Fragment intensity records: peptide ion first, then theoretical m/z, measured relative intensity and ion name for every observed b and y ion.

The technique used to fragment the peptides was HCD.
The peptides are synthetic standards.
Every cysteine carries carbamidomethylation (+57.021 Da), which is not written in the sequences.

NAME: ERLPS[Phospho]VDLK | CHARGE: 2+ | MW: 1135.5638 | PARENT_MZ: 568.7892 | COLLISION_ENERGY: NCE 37
                mass    RelativeIntensity                label
==============================================================
             260.197                  100                   y2
             147.113                   88                   y1
             286.151                   20                   b2
             399.235                   17                   b3
             375.224                    9                   y3
             474.292                    3                   y4
             877.382                    3                   b7
             496.288                    2                   b4

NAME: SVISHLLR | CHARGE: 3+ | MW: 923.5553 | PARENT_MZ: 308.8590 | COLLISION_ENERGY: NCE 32
                mass    RelativeIntensity                label
==============================================================
             401.287                  100                   y3
             625.378                   86                   y5
             269.677                   81                 y4++
             175.119                   47                   y1
             313.193                   42                 y5++
             538.346                   42                   y4
             288.203                   34                   y2
             187.108                    8                   b2
             369.735                    5                 y6++

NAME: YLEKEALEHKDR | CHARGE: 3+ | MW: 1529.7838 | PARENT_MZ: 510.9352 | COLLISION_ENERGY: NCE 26
                mass    RelativeIntensity                label
==============================================================
             627.826                  100                y10++
             563.304                   32                 y9++
             278.154                   30                 y4++
             684.367                   28                y11++
             277.155                   22                   b2
             499.257                   20                 y8++
             175.119                   12                   y1
             418.241                   12                   y3
             555.300                   12                   y4
             678.843                   11                b11++
             434.735                    8                 y7++
             557.282                    5                 b9++
             976.499                    5                   b8
             290.146                    4                   y2
             406.197                    4                   b3
             342.675                    3                 y5++
             621.330                    3                b10++
             734.372                    3                   b6
             847.456                    3                   b7
             399.217                    2                 y6++
             488.753                    2                 b8++
             663.335                    2                   b5
             797.426                    2                   y6
             868.464                    2                   y7
             997.506                    2                   y8
             424.232                    1                 b7++

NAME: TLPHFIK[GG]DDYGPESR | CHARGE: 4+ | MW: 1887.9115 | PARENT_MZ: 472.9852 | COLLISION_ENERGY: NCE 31
                mass    RelativeIntensity                label
==============================================================
             545.268                  100                   y5
             488.246                   73                   y4
             244.627                   42                 y4++
             708.331                   31                   y6
             215.139                   25                   b2
             262.151                   25                   y2
             391.194                   24                   y3
             938.385                   12                   y8
             273.138                   10                 y5++
             543.263                    9               b13+++
             558.934                    9               y13+++
             590.765                    9                 y9++
             823.358                    9                   y7
             175.119                    7                   y1
             720.841                    7                y11++
             789.371                    7                y12++
             354.669                    6                 y6++
             596.319                    4                   b5
             647.307                    4                y10++
             526.583                    3               y12+++
            1180.523                    3                   y9
             449.251                    1                   b4

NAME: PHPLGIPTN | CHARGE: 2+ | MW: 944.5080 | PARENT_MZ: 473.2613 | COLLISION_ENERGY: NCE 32
                mass    RelativeIntensity                label
==============================================================
             615.361                  100                   b6
             235.119                   90                   b2
             331.161                   88                   y3
             133.061                   58                   y1
             502.277                   37                   b5
             234.108                   25                   y2
             332.172                   13                   b3
             445.256                    9                   b4
             813.462                    6                   b8
             356.711                    3                 b7++
             712.414                    2                   b7

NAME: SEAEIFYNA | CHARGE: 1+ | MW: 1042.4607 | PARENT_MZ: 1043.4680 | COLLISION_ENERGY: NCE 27
                mass    RelativeIntensity                label
==============================================================
             417.162                  100                   b4
             530.246                   57                   b5
             677.314                   37                   b6
             288.119                   29                   b3
             204.098                   22                   y2
             514.230                   21                   y4
             840.377                   16                   b7
             217.082                   14                   b2
             367.161                   14                   y3
             627.314                    5                   y5
             954.420                    4                   b8
             756.356                    2                   y6
             827.393                    1                   y7

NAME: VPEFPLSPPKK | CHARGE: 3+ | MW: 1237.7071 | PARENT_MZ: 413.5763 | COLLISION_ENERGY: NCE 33
                mass    RelativeIntensity                label
==============================================================
             469.313                  100                   y4
             372.261                   42                   y3
             556.345                   40                   y5
             473.239                   31                   b4
             766.482                   27                   y7
             147.113                   17                   y1
             235.160                   15                 y4++
             570.292                   13                   b5
             383.745                   10                 y7++
             913.551                   10                   y8
             275.208                    9                   y2
             326.171                    9                   b3
             669.429                    7                   y6
             683.376                    7                   b6
             197.128                    6                   b2
             457.279                    4                 y8++
             278.676                    3                 y5++
            1042.593                    3                   y9

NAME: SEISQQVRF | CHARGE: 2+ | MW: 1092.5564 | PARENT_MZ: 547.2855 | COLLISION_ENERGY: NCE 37
                mass    RelativeIntensity                label
==============================================================
             764.405                  100                   y6
             217.082                   63                   b2
             877.489                   43                   y7
             677.373                   21                   y5
             549.314                   18                   y4
             322.187                   15                   y2
             421.256                   11                   y3
             166.086                    3                   y1
             330.166                    3                   b3
             417.198                    1                   b4